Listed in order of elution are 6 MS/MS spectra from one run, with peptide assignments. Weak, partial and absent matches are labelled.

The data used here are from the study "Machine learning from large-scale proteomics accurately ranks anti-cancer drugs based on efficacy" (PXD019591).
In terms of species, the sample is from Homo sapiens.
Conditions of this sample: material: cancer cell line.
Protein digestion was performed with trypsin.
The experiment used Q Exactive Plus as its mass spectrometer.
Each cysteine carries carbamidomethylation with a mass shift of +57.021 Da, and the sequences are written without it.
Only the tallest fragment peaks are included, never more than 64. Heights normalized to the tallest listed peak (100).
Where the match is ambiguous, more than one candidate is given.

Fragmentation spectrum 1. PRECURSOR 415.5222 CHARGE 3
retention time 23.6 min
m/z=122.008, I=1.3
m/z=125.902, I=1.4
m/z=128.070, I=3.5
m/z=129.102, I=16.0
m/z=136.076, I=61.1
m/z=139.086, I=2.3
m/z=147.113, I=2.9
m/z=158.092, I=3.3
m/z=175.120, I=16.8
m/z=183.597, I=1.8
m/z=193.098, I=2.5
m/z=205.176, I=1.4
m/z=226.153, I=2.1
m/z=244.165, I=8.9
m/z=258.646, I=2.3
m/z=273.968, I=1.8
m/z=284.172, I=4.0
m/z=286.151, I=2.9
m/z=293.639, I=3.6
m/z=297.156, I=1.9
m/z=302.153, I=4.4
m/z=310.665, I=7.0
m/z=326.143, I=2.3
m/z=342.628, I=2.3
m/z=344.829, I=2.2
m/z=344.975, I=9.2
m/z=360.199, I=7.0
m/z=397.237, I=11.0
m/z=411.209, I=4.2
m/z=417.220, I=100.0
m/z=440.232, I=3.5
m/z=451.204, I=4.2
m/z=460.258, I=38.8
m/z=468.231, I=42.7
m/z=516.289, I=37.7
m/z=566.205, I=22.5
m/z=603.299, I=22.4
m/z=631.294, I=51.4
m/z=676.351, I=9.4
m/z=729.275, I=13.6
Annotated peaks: 175.12 (y1 +R) | 360.20 (y3 +GQ) | 417.22 (y4 +G) | 516.29 (y5 +V) | 258.65 (y5++) | 566.21 (b5) | 729.28 (b6 +Y) | 158.09 (y1-NH3) | 286.15 (y2-NH3) | 411.21 (b4-H3PO4) | 468.23 (b5-H3PO4) | 631.29 (b6-H3PO4) | 136.08 (imm(Y))
Potential peptides:
1) S[Phospho]RGQGYVGGQR [near certain, 99%]
Mass error: -0.9 ppm
Measured neutral mass: 1243.545 Da

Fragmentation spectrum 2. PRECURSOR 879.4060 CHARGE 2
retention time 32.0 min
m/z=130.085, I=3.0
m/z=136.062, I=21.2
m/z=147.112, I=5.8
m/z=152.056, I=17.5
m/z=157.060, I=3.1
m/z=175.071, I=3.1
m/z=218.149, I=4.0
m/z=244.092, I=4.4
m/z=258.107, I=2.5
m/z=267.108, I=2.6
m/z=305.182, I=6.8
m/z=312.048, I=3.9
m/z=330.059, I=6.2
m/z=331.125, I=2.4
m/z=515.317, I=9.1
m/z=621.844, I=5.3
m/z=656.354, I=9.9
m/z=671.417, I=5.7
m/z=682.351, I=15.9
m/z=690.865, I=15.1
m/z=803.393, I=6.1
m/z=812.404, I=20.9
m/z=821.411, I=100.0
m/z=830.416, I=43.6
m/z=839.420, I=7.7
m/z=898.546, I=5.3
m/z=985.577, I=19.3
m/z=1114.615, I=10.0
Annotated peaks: 147.11 (y1 +K) | 218.15 (y2 +A) | 305.18 (y3 +S) | 515.32 (y5 +PL) | 671.42 (y6 +R) | 898.55 (y8 +LN) | 985.58 (y9 +S) | 1114.62 (y10 +E) | 621.84 (y11++ +Q) | 175.07 (b2 +SS) | 130.09 (y1-NH3) | 656.35 (y12-H3PO4++) | 157.06 (b2-H2O) | 244.09 (b3-H2O) | 331.13 (b4-H2O) | 830.42 (prec-H3PO4++)
Potential peptides:
1) SSSSS[Phospho]QESLNRPLSAK [likely, 70%]
2) SSS[Phospho]SSQESLNRPLSAK [long shot, 20%]
3) SSSS[Phospho]SQESLNRPLSAK [long shot, 5%]
Positional isomers that this scan does not fully resolve.
Measured neutral mass: 1756.797 Da

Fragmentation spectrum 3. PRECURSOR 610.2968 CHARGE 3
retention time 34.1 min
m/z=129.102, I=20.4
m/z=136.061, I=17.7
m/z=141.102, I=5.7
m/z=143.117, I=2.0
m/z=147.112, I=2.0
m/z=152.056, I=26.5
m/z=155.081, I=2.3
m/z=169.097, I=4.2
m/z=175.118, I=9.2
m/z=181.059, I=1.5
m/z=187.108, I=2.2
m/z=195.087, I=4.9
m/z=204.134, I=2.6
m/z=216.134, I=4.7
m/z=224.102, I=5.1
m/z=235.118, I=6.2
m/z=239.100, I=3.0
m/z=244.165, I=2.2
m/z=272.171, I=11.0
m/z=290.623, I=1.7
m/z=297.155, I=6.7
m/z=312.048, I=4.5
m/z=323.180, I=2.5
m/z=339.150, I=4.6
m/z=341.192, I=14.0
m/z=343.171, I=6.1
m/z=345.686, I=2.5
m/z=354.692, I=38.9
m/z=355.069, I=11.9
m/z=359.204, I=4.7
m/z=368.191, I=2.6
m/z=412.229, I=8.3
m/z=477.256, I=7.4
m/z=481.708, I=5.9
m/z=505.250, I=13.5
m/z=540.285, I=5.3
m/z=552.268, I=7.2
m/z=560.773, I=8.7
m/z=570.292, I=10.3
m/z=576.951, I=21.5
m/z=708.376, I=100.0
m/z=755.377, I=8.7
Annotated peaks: 147.11 (y1 +K) | 204.13 (y2 +G) | 341.19 (y3 +H) | 412.23 (y4 +A) | 540.29 (y5 +Q) | 708.38 (y7 +PA) | 354.69 (y7++) | 129.10 (y1-H2O) | 187.11 (y2-NH3) | 323.18 (y3-H2O) | 141.10 (PA-CO internal) | 155.08 (PG internal) | 169.10 (PA internal) | 195.09 (HG internal) | 216.13 (SK internal) | 297.16 (PAQ internal) | 368.19 (PAQA internal) | 505.25 (PAQAH internal)
Potential peptides:
1) MSKPGS[Phospho]PGSVIPAQAHGK [toss-up, 45%]
2) MSKPGSPGS[Phospho]VIPAQAHGK [long shot, 35%]
3) MS[Phospho]KPGSPGSVIPAQAHGK [long shot, 10%]
Positional isomers that this scan does not fully resolve.
Measured neutral mass: 1827.869 Da

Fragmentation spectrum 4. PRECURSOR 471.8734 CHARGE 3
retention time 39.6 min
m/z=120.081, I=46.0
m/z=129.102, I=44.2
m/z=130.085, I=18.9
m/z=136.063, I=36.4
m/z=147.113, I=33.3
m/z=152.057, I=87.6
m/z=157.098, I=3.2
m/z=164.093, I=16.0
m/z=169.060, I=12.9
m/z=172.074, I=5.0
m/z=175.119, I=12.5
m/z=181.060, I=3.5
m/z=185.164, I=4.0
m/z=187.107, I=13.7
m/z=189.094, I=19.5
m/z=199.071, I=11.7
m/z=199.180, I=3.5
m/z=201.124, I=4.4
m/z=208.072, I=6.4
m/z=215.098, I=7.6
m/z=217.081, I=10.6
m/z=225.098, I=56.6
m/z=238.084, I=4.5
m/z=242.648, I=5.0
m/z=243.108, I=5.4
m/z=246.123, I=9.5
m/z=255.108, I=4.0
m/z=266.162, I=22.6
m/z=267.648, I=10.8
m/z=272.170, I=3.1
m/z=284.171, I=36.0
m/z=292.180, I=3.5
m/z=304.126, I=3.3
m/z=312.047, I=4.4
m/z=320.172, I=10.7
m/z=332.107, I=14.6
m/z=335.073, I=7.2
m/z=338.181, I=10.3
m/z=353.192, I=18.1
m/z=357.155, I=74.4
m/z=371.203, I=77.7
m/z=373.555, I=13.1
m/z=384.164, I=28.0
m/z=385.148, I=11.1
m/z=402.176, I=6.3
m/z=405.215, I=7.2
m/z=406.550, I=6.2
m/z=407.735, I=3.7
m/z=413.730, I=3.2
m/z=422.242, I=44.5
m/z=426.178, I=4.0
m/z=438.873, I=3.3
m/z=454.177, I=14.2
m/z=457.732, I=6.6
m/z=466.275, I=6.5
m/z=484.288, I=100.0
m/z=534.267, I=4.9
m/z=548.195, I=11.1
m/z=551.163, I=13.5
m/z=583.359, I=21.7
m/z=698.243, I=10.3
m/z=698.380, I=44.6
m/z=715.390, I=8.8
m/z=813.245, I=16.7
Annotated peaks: 147.11 (y1 +K) | 284.17 (y2 +H) | 371.20 (y3 +S) | 484.29 (y4 +I) | 242.65 (y4++) | 583.36 (y5 +V) | 292.18 (y5++) | 698.38 (y6 +D) | 457.73 (y8++ +SE) | 129.10 (y1-H2O) | 130.09 (y1-NH3) | 266.16 (y2-H2O) | 353.19 (y3-H2O) | 466.28 (y4-H2O) | 405.22 (y7-H2O++) | 169.06 (b2-NH3) | 255.11 (b3-H3PO4) | 335.07 (b3-H2O) | 402.18 (b4-H3PO4) | 813.25 (b7-H2O) | 199.07 (SE-H2O internal) | 201.12 (IS internal) | 217.08 (SE internal) | 225.10 (SH internal) | 320.17 (ISH-H2O internal) | 332.11 (SED internal) | 338.18 (ISH internal) | 120.08 (imm(F))
Potential peptides:
1) QGS[Phospho]FSEDVISHK [near certain, 98%]
Mass error: +0.7 ppm
Measured neutral mass: 1412.598 Da

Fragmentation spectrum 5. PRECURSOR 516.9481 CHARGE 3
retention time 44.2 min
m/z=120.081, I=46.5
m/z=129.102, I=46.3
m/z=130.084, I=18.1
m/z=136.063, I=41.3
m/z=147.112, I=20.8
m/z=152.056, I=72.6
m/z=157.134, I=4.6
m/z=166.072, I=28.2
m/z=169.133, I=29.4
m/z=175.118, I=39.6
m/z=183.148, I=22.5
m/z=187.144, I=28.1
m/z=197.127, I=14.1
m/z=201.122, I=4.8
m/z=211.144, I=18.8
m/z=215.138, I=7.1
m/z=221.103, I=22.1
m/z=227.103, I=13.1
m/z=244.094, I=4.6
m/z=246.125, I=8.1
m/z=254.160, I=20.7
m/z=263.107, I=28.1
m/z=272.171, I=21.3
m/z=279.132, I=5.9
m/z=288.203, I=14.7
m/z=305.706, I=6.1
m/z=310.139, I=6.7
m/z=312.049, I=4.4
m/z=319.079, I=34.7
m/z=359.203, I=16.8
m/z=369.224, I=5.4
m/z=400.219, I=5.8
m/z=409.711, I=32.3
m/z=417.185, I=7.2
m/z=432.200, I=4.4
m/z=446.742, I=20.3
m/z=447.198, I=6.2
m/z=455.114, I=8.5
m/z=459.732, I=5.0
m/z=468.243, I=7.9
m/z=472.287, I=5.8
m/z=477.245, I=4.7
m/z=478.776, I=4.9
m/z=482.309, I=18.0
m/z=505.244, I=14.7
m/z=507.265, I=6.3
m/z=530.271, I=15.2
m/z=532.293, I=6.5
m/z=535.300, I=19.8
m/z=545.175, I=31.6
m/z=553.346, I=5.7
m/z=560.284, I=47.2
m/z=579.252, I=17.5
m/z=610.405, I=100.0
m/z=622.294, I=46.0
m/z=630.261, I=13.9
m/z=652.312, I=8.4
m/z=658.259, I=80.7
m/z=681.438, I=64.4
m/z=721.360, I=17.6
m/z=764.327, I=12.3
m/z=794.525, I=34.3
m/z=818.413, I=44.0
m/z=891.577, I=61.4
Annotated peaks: 147.11 (y1 +K) | 610.41 (y5) | 305.71 (y5++) | 681.44 (y6 +A) | 794.53 (y7 +L) | 891.58 (y8 +P) | 319.08 (b2 +HT[Phospho]) | 545.18 (b4 +PE) | 658.26 (b5 +L) | 129.10 (y1-H2O) | 130.08 (y1-NH3) | 221.10 (b2-H3PO4) | 447.20 (b4-H3PO4) | 560.28 (b5-H3PO4) | 630.26 (a5)
Potential peptides:
1) HT[Phospho]PELPLAPRPLK [near certain, 99%]
Mass error: -0.0 ppm
Measured neutral mass: 1547.822 Da

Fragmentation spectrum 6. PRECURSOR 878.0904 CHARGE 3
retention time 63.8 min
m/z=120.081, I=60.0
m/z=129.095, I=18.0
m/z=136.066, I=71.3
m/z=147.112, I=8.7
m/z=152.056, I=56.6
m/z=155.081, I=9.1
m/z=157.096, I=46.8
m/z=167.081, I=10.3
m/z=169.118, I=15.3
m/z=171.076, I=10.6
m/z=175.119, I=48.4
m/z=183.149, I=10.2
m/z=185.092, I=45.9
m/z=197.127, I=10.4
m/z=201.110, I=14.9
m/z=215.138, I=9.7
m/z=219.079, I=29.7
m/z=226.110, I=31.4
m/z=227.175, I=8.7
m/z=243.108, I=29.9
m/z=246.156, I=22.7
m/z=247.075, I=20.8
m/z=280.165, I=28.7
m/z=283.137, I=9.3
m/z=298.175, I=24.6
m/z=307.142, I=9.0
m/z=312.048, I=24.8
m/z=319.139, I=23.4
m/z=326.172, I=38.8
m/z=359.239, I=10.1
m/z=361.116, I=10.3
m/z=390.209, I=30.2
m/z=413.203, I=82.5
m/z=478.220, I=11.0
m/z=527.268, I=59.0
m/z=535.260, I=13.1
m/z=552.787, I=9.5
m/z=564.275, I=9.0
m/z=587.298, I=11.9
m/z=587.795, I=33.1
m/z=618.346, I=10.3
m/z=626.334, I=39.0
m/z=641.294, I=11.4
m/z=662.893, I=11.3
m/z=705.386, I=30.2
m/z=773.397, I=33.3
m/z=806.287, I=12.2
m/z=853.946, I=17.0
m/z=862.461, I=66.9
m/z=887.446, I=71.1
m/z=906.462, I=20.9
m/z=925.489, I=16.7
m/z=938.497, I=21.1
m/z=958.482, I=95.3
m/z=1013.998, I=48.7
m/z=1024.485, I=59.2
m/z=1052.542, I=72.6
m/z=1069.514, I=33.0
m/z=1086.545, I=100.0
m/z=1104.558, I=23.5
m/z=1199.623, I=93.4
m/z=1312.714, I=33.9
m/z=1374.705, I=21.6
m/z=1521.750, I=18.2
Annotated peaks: 175.12 (y1 +R) | 390.21 (y3 +SQ) | 527.27 (y4 +H) | 626.33 (y5 +V) | 773.40 (y6 +F) | 887.45 (y7 +N) | 958.48 (y8 +A) | 1086.55 (y9 +Q) | 1199.62 (y10 +L) | 1312.71 (y11 +I) | 862.46 (y16++) | 185.09 (b2 +SP) | 298.18 (b3 +L) | 413.20 (b4 +D) | 641.29 (b6 +PM) | 1069.51 (y9-NH3) | 535.26 (y9-NH3++) | 853.95 (y16-NH3++) | 167.08 (b2-H2O) | 280.17 (b3-H2O) | 157.10 (a2) | 155.08 (PG internal) | 227.18 (LI internal) | 326.17 (PLD internal) | 120.08 (imm(F))
Potential peptides:
1) SPLDPMTS[Phospho]PGSGLILQANFVHSQR [very likely, 85%]
2) SPLDPMT[Phospho]SPGSGLILQANFVHSQR [long shot, 10%]
Positional isomers that this scan does not fully resolve.
Mass error: -0.9 ppm
Measured neutral mass: 2631.249 Da